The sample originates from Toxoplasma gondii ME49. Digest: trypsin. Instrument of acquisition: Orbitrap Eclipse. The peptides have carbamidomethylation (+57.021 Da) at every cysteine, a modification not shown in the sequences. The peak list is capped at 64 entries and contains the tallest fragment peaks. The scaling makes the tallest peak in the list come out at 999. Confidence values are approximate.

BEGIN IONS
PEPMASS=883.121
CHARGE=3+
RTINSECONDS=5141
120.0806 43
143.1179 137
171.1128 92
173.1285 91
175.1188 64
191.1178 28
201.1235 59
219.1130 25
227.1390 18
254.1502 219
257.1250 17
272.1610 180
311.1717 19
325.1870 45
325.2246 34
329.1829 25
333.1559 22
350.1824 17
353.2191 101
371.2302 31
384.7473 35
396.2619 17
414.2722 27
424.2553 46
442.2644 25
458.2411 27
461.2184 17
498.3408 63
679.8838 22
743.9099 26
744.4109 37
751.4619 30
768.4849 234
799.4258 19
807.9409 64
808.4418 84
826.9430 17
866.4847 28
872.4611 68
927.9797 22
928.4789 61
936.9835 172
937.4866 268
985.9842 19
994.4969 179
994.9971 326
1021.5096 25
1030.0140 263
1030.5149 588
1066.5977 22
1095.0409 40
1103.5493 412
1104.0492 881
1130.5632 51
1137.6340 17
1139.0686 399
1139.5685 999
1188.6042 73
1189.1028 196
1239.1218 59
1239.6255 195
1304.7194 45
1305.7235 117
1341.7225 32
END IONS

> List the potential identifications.
GITVAFADEEQQFQTVDNRPLLR (confidence 99%)

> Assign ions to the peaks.
175.1188 y_1
498.3408 y_4
768.4849 y_6
384.7473 y_6^2
679.8838 y_11^2
743.9099 y_12^2
807.9409 y_13^2
872.4611 y_14^2
936.9835 y_15^2
994.4969 y_16^2
1030.0140 y_17^2
1103.5493 y_18^2
1139.0686 y_19^2
1188.6042 y_20^2
1239.1218 y_21^2
171.1128 b_2
272.1610 b_3
371.2302 b_4
442.2644 b_5
751.4619 y_6-NH3
866.4847 y_7-NH3
1066.5977 y_9-NH3
1341.7225 y_11-NH3
799.4258 y_13-NH3^2
927.9797 y_15-H2O^2
928.4789 y_15-NH3^2
985.9842 y_16-NH3^2
1021.5096 y_17-NH3^2
1095.0409 y_18-NH3^2
1130.5632 y_19-NH3^2
254.1502 b_3-H2O
353.2191 b_4-H2O
424.2553 b_5-H2O
143.1179 a_2
414.2722 a_5
173.1285 internal TV-CO
191.1178 internal AF-CO
201.1235 internal TV
219.1130 internal AF
257.1250 internal QQ
311.1717 internal QTV-H2O
329.1829 internal QTV
120.0806 F immonium
744.4109 y_12^2+i
808.4418 y_13^2+i
937.4866 y_15^2+i
994.9971 y_16^2+i
1030.5149 y_17^2+i
1104.0492 y_18^2+i
1139.5685 y_19^2+i
1189.1028 y_20^2+i

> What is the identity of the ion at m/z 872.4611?
The signal at m/z 872.4611 corresponds to y_14^2, namely the last 14 residues (EQQFQTVDNRPLLR), charge 2+.

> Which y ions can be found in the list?
y1, y4, y6, y11, y12, y13, y14, y15, y16, y17, y18, y19, y20 and y21.

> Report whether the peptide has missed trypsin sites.
No.